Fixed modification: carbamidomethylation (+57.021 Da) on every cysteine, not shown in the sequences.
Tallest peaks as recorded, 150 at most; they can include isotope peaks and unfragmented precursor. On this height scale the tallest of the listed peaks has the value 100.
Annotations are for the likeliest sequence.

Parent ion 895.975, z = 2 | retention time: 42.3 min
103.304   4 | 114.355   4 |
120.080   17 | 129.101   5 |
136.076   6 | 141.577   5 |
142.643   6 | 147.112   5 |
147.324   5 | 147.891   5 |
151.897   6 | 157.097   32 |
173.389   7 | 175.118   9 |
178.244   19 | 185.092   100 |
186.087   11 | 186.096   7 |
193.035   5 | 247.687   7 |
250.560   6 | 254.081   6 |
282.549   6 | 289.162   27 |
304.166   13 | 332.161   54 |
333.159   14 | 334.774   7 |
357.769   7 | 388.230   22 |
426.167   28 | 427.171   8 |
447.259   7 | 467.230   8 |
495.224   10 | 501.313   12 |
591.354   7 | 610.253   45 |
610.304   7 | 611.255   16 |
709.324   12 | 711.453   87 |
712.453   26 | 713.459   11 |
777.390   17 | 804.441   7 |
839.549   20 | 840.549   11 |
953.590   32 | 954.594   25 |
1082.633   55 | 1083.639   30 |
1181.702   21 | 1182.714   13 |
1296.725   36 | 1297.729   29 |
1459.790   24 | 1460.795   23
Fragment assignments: y1 +R 175.118 | y3 +GG 289.162 | y4 +V 388.230 | y5 +I 501.313 | y7 +PL 711.453 | y8 +K 839.549 | y9 +N 953.590 | y10 +E 1082.633 | y11 +V 1181.702 | y11++ 591.354 | y12 +D 1296.725 | y13 +Y 1459.790 | b2 +[Delta:H(2)C(2)]-SA 185.092 | b3 +F 332.161 | b4 +Y 495.224 | b5 +D 610.253 | b6 +V 709.324 | a2 157.097 | a3 304.166 | a4 467.230 | FYD internal 426.167 | immonium F 120.080 | immonium Y 136.076 | b2 isotope 186.096 | FYD internal isotope 427.171 | b5 isotope 611.255 | y7 isotope 712.453 | y7 2nd isotope 713.459 | y8 isotope 840.549 | y9 isotope 954.594 | y10 isotope 1083.639 | y11 isotope 1182.714 | y12 isotope 1297.729 | y13 isotope 1460.795
Suggested sequence: [Delta:H(2)C(2)]-SAFYDVENKPLIVGGR
Estimated probability: 90%
Monoisotopic mass: 1789.9363 Da
Matched intensity: 83%
Bond coverage: 12 of 15
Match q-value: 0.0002
Residues the ladder does not order: S1-A2, P10-L11

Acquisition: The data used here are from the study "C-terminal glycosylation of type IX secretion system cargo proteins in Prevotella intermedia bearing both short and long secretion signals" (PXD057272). The sample was sourced from Prevotella intermedia ATCC 25611 = DSM 20706. Digestion was done with trypsin. Spectra from Orbitrap Fusion Lumos.